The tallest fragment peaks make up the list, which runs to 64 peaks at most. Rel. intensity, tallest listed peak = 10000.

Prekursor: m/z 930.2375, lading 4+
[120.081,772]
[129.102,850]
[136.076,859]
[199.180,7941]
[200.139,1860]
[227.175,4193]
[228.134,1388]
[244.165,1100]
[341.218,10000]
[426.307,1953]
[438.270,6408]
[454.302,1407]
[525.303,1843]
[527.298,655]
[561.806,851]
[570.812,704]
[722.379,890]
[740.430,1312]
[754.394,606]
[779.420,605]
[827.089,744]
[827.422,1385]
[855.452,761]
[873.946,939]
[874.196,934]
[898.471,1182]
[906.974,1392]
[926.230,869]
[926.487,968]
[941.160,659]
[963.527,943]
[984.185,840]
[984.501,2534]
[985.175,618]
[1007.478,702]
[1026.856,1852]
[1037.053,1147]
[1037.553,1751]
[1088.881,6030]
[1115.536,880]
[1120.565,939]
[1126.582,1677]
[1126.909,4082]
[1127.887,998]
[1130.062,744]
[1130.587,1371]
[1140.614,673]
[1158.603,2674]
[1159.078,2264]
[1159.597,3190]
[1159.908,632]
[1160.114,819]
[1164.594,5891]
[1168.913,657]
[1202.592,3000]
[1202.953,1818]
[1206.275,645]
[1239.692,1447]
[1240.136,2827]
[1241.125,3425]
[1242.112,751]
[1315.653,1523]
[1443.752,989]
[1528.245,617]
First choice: LLNIWQERSVYGGEFIQQLKLSMEDSKSPPPK [very high, 99%]
Modified residues: none
Calculated mass: 3716.9236 Da
Bonds covered: 22 of 31
Peaks accounted for: 120.08 = immonium F, 129.10 = y1-H2O+, 136.08 = immonium Y, 199.18 = a2+, 200.14 = internal LN-CO, 227.18 = b2+, 228.13 = internal LN, 244.17 = y2+, 341.22 = b3+, 426.31 = a4+, 438.27 = y4+, 454.30 = b4+, 525.30 = y5+, 527.30 = b8++, 561.81 = b9-H2O++, 570.81 = b9++, 722.38 = y13++, 740.43 = y7+, 827.09 = y22+++, 827.42 = y22+++ M+1, 855.45 = y8+, 898.47 = y16-NH3++, 906.97 = y16++, 941.16 = y25+++, 963.53 = y17++, 984.50 = y9+, 1026.86 = y27+++, 1037.05 = y18++, 1037.55 = y18++ M+1, 1088.88 = y28+++, 1115.54 = y10+, 1126.58 = b29+++, 1126.91 = b29+++ M+1, 1140.61 = b9+, 1158.60 = y21++, 1164.59 = y30+++, 1239.69 = b10+, 1240.14 = y22++, 1315.65 = y12+, 1443.75 = y13+

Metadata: The sample material stems from Homo sapiens. Cleaved with trypsin. Peptides were fragmented with HCD.